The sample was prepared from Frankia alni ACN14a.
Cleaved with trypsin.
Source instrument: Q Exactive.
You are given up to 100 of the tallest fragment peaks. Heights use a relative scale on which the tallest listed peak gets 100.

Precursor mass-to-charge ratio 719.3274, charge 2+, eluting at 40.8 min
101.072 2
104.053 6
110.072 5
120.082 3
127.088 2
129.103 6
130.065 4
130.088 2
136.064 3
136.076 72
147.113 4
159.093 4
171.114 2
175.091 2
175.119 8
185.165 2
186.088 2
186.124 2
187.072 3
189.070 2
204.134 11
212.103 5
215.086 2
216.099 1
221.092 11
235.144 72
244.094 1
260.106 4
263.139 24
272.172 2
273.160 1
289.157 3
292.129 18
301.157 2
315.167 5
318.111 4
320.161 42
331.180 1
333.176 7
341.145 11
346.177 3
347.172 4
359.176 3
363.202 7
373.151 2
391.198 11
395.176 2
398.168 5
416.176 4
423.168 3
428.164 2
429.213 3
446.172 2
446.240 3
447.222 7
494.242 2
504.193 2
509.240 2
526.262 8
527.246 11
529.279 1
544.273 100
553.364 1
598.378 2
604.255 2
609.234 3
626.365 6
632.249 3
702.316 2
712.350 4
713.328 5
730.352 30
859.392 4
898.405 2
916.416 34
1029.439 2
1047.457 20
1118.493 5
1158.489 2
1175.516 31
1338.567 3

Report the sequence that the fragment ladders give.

A neutral mass of 1436.640 Da follows from the precursor at m/z 719.3274 with charge 2+.

y series, C-terminal end first, starting from the mass of water plus a proton (19.018):
y1 147.113: +128.095 = K
y2 204.134: +57.021 = G
y3 333.176: +129.042 = E
y4 447.222: +114.046 = N
y5 544.273: +97.051 = P
y6 730.352: +186.079 = W
y7 859.392: +129.040 = E
y8 916.416: +57.024 = G
y9 1047.457: +131.041 = M
y10 1118.493: +71.036 = A
y11 1175.516: +57.023 = G
y12 1338.567: +163.051 = Y
The gap from the last y ion to the whole peptide (MH+) is 99.08, which corresponds to V

The b series goes from the N-terminus, and its starting value is a proton (1.007):
b2 263.139: +262.132 = maybe V + Y; order not shown
b3 320.161: +57.022 = G
b4 391.198: +71.037 = A

The matching sequence is VYGAMGEWPNEGK, which has a calculated mass of 1436.639 Da.

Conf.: 0.99
Annotated peaks:
104.053	imm. M
129.103	y1-18
130.088	y1-17
136.076	imm. Y
147.113	y1
159.093	imm. W
186.124	y2-18
187.072	int GE
189.070	int MG
204.134	y2
212.103	int PN
216.099	int NE-28
221.092	int YG
235.144	a2
244.094	int NE
260.106	int GAM
263.139	b2
292.129	int YGA
315.167	y3-18
318.111	int MGE
320.161	b3
333.176	y3
341.145	int PNE
363.202	a4
373.151	int GEW
391.198	b4
398.168	int PNEG
423.168	int YGAM
429.213	y4-18
447.222	y4
504.193	int MGEW
526.262	y5-18
527.246	y5-17
544.273	y5
713.328	y6-17
730.352	y6
859.392	y7
898.405	y8-18
916.416	y8
1029.439	y9-18
1047.457	y9
1118.493	y10
1158.489	y11-17
1175.516	y11
1338.567	y12